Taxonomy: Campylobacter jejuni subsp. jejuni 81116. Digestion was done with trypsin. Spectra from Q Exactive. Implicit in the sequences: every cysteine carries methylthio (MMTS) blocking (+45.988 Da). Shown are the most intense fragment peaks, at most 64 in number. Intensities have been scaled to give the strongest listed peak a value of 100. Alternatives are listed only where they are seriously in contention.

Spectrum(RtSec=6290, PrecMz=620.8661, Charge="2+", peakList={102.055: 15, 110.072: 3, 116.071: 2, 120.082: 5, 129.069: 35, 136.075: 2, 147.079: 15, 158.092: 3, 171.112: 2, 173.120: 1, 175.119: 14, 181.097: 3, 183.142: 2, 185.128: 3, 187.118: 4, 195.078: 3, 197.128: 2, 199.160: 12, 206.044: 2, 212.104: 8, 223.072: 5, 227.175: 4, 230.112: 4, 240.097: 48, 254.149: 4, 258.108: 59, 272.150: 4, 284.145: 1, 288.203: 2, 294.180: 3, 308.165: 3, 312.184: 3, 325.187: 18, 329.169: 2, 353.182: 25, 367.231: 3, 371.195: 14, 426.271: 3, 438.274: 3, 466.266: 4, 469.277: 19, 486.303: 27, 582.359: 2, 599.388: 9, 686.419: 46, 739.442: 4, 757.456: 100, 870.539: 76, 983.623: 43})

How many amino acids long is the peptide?
The peptide is 11 residues long.

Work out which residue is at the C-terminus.
R (arginine).

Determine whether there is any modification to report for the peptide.
Negative.

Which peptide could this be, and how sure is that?
EQIIASLPTLR, firm

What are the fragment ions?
{"102.055": "a_1", "158.092": "y_1-NH3", "175.119": "y_1", "185.128": "int IA", "227.175": "int II", "230.112": "a_2", "240.097": "b_2-H2O", "258.108": "b_2", "288.203": "y_2", "353.182": "b_3-H2O", "371.195": "b_3", "426.271": "int QIIA", "466.266": "b_4-H2O", "469.277": "y_4-NH3", "486.303": "y_4", "582.359": "y_5-NH3", "599.388": "y_5", "686.419": "y_6", "739.442": "y_7-H2O", "757.456": "y_7", "870.539": "y_8", "983.623": "y_9"}

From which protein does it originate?
Fumarate hydratase class II (fumC, O69294), residues 212 to 222.

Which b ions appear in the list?
b2 and b3.

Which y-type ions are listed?
y1, y2, y4, y5, y6, y7, y8 and y9.